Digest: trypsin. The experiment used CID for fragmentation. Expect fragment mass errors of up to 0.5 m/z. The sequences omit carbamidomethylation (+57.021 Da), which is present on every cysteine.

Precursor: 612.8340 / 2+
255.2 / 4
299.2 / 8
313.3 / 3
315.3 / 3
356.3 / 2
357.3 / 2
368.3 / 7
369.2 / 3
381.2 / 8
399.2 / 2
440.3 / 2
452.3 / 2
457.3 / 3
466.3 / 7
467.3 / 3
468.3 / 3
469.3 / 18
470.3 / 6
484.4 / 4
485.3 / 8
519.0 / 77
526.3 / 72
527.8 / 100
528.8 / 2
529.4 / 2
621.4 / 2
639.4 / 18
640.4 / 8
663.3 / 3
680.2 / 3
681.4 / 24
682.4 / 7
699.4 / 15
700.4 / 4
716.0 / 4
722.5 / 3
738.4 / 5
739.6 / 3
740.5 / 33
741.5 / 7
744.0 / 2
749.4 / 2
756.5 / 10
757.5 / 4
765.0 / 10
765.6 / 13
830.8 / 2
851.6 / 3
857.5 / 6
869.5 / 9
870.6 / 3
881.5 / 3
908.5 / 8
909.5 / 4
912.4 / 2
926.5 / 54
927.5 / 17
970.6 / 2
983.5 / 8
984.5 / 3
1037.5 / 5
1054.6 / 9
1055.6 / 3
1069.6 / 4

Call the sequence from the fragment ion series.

The precursor's neutral mass is 1223.653 Da, given m/z 612.8340 and charge 2+.

y series, C-terminal end first, starting from the mass of water plus a proton (19.018):
y2 255.2: +236.2 = a gap that fits H + V (order open)
y3 368.3: +113.1 = L/I
y4 469.3: +101.0 = T
y5 526.3: +57.0 = G
y6 639.4: +113.1 = L/I
y7 740.5: +101.1 = T
y8 869.5: +129.0 = E
y9 926.5: +57.0 = G
y10 1054.6: +128.1 = K/Q
The last y ion falls 170.1 short of MH+, which corresponds to a gap that fits A + V, or G + L/I (order open)

b fragments, read from the N-terminus, starting with one proton (1.007):
b? 299.2: +298.2 = a gap, not read here
b? 356.3: +57.1 = G
b? 485.3: +129.0 = E
b? 699.4: +214.1 = a gap that fits D + V, or L/I + T (order open)
b? 756.5: +57.1 = G
b? 857.5: +101.0 = T
b? 970.6: +113.1 = L/I
b? 1069.6: +99.0 = V
Delta (MH+ - H2O - last b): 137.1 = H

Partial sequence: <gap 170.1>(K/Q)GETLGTLVH. Any L could be I.

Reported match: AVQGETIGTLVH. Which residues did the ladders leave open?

170.1 Da is AV, whose residues add up to 170.106.
Total: 1223.651 Da calculated, 1223.653 Da from the precursor.

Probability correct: 0.99
Fragment annotation:
m/z 527.8: y10++
m/z 519.0: y10-H2O++
m/z 526.3: y5
m/z 926.5: y9
m/z 740.5: y7
m/z 681.4: b7-H2O
m/z 469.3: y4
m/z 639.4: y6
m/z 927.5: y9 iso1
m/z 699.4: b7
m/z 756.5: b8
m/z 869.5: y8
m/z 1054.6: y10
m/z 908.5: y9-H2O
m/z 299.2: b3
m/z 485.3: b5
m/z 640.4: y6 iso1
m/z 741.5: y7 iso1
m/z 368.3: y3
m/z 857.5: b9
m/z 470.3: y4 iso1
m/z 1037.5: y10-NH3
m/z 738.4: b8-H2O
m/z 700.4: b7 iso1
m/z 1069.6: b11
m/z 909.5: y9-H2O iso1
m/z 757.5: b8 iso1
m/z 255.2: y2
m/z 1055.6: y10 iso1
m/z 722.5: y7-H2O
m/z 870.6: y8 iso1
m/z 457.3: a5
m/z 851.6: y8-H2O
m/z 621.4: y6-H2O
m/z 356.3: b4
m/z 970.6: b10